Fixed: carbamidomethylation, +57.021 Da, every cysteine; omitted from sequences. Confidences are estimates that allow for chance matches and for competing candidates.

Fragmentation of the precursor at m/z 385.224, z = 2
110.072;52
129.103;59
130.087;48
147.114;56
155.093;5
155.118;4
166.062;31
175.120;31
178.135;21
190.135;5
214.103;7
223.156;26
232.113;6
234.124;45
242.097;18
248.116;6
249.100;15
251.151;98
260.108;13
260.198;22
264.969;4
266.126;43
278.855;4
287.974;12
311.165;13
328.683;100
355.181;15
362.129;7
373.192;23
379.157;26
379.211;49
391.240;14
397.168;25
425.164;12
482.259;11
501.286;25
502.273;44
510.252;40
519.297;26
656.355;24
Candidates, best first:
#1 LHQMLK [0.99]
Modified residues: none
Molecular formula: C34H60N10O8S
Monoisotopic mass: 768.4316 Da
Explained intensity: 74%
Precursor neutral mass: 768.433 Da
Peak identities: 110.07 imm H, 129.10 y1-H2O, 130.09 y1-NH3, 147.11 y1, 223.16 a2, 232.11 int QM-CO, 251.15 b2, 260.11 int QM, 260.20 y2, 266.13 int HQ, 328.68 y5^2+, 373.19 int QML, 379.21 b3, 391.24 y3, 397.17 int HQM, 482.26 a4, 501.29 y4-H2O, 502.27 y4-NH3, 510.25 b4, 519.30 y4, 656.36 y5

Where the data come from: This sample is of Homo sapiens origin. Fragmentation was carried out by HCD.